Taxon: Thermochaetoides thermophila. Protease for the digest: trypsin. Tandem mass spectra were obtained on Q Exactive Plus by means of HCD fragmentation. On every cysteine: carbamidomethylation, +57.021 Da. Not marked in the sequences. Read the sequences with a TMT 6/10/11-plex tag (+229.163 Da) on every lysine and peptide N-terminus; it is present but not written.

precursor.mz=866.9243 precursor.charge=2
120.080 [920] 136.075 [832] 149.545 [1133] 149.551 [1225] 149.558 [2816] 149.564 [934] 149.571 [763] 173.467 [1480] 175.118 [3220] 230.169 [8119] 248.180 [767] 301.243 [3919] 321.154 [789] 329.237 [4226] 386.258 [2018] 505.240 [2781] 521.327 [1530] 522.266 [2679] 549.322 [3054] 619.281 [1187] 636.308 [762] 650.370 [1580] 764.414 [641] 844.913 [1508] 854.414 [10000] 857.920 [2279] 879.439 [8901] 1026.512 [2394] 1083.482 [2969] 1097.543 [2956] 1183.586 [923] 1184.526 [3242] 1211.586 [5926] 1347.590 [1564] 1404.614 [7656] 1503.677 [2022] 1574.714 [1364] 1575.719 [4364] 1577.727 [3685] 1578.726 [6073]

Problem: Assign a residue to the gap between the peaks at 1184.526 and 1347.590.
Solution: Delta = 163.064; match: tyrosine (Y) (residue mass 163.063).

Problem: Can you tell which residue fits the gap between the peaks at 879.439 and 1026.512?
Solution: The residue matching the gap of 147.073 is phenylalanine (F), residue mass 147.068.

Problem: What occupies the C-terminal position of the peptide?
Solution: Arginine (R)

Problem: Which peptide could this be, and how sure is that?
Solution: VGYTGGDFANPSYR
Est. probability: 0.99

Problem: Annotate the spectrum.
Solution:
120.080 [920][imm. F] 136.075 [832][imm. Y] 149.545 [1133][?] 149.551 [1225][?] 149.558 [2816][?] 149.564 [934][?] 149.571 [763][?] 173.467 [1480][?] 175.118 [3220][y(1)] 230.169 [8119][whole tag] 248.180 [767][?] 301.243 [3919][a(1)] 321.154 [789][y(2)-NH3] 329.237 [4226][b(1)] 386.258 [2018][b(2)] 505.240 [2781][y(4)-NH3] 521.327 [1530][a(3)] 522.266 [2679][y(4)] 549.322 [3054][b(3)] 619.281 [1187][y(5)-NH3] 636.308 [762][y(5)] 650.370 [1580][b(4)] 764.414 [641][b(6)] 844.913 [1508][?] 854.414 [10000][y(7)] 857.920 [2279][prec-H2O²⁺] 879.439 [8901][b(7)] 1026.512 [2394][b(8)] 1083.482 [2969][y(10)] 1097.543 [2956][b(9)] 1183.586 [923][a(10)] 1184.526 [3242][y(11)] 1211.586 [5926][b(10)] 1347.590 [1564][y(12)] 1404.614 [7656][y(13)] 1503.677 [2022][?] 1574.714 [1364][?] 1575.719 [4364][?] 1577.727 [3685][?] 1578.726 [6073][?]

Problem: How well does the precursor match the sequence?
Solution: Taking 866.9282 as the calculated m/z, the error equals -4.6 ppm.

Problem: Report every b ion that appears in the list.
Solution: b1, b2, b3, b4, b6, b7, b8, b9 and b10.

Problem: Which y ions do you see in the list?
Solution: y1, y4, y5, y7, y10, y11, y12 and y13.

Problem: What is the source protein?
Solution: peptide-methionine (S)-S-oxide reductase (CTHT_0074160, G0SI17, Chaetomium thermophilum), residues 44 to 57.